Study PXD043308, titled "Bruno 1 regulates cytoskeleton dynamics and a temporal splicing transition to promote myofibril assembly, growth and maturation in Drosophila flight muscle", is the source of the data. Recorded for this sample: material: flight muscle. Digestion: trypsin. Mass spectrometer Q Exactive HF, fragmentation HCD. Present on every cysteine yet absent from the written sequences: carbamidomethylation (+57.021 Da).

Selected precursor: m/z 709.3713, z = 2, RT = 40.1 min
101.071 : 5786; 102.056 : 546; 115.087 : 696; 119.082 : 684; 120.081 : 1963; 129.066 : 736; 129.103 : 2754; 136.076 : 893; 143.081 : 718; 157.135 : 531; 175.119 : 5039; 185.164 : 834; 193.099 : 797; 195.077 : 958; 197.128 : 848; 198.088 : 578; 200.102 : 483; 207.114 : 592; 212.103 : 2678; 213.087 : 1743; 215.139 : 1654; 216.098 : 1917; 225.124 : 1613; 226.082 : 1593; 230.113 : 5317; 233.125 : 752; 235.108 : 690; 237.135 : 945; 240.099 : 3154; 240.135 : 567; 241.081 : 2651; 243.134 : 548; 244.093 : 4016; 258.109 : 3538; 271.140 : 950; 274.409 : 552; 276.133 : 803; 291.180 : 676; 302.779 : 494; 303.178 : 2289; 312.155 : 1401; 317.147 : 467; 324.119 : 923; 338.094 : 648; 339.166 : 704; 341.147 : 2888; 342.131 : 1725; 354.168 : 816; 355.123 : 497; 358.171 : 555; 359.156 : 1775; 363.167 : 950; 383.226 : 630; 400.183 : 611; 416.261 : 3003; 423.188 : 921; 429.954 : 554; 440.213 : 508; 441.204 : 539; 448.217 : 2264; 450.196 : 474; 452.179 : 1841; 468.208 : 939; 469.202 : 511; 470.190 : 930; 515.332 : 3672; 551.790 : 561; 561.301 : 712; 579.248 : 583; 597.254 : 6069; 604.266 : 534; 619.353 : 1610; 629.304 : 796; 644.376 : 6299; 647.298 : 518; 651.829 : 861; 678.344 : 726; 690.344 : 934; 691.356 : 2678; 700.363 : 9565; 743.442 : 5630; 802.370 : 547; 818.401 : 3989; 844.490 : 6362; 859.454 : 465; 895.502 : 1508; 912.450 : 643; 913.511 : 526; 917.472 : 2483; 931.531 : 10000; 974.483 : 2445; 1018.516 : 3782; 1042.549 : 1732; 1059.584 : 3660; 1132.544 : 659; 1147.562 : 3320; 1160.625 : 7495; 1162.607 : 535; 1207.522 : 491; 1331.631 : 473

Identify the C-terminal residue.
Arginine, i.e. R.

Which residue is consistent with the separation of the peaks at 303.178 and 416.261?
The gap is 113.083, which matches leucine or isoleucine (L/I), residue mass 113.084.

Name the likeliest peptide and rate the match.
QETQSTVEVLQR
Confidence: 0.99
Next best: nothing close

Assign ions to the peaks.
y1 = 175.119; y2 = 303.178; y3 = 416.261; y4 = 515.332; y5 = 644.376; y6 = 743.442; y7 = 844.490; y9 = 1059.584; y10 = 1160.625; b2 = 258.109; b3 = 359.156; y8-H2O = 913.511; y9-NH3 = 1042.549; b2-H2O = 240.099; b2-NH3 = 241.081; b3-H2O = 341.147; b3-NH3 = 342.131; b4-H2O = 469.202; b4-NH3 = 470.190; a1 = 101.071; a2 = 230.113; precursor-H2O++ = 700.363; internal QS-H2O = 198.088; internal QS = 216.098; internal TQS = 317.147; Imm-E = 102.056
Probable co-eluting peptide: AAQETVQELGSER, 2+, precursor 709.35. Ions: b2 = 143.081; b3 = 271.140; b4 = 400.183; y4 = 448.217; y5 = 561.301; y6 = 690.344; y7 = 818.401; y8 = 917.472; y9 = 1018.516; y10 = 1147.562